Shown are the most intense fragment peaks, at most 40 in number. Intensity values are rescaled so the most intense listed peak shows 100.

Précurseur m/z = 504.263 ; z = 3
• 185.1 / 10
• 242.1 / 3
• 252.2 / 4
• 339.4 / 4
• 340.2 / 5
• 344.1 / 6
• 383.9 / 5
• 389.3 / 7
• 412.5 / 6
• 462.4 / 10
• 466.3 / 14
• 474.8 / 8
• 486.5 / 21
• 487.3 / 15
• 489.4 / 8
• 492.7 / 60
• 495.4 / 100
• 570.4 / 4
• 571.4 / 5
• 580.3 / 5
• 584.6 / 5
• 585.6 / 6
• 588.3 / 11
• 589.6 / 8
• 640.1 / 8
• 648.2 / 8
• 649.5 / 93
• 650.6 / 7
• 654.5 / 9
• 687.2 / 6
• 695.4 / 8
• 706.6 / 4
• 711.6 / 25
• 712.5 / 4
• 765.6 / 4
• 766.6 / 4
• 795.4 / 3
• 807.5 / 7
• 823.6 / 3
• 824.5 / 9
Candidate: TNSSVVVEDNPAIR(+10)
Conf.: 0.99
Calculated mass: 1509.7663 Da
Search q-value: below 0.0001
Protein match: Large ribosomal subunit protein uL30 (rpmD, A6QJ74)
Protein positions: 31-44
Protein's organism: Staphylococcus aureus
Neutral mass: 1509.767 Da
Explained peaks:
- y1, 185.1
- y4, 466.3
- y6, 695.4
- y7, 824.5
- y8(2+), 462.4
- b5, 489.4
- b6, 588.3
- b6-H2O, 570.4
- b6-NH3, 571.4

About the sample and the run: Organism: Staphylococcus aureus subsp. aureus str. Newman. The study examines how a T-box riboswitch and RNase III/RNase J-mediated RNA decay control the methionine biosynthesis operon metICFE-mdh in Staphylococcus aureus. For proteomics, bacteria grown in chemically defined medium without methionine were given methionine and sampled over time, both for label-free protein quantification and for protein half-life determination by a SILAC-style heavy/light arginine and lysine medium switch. Conditions of this sample: strain: Newman; material: cells; medium: chemically defined medium without methionine; treatment: methionine addition after methionine deprivation; dose: 10 mM methionine. Protease for the digest: trypsin. The fragment scans are low resolution (about ±0.5 m/z).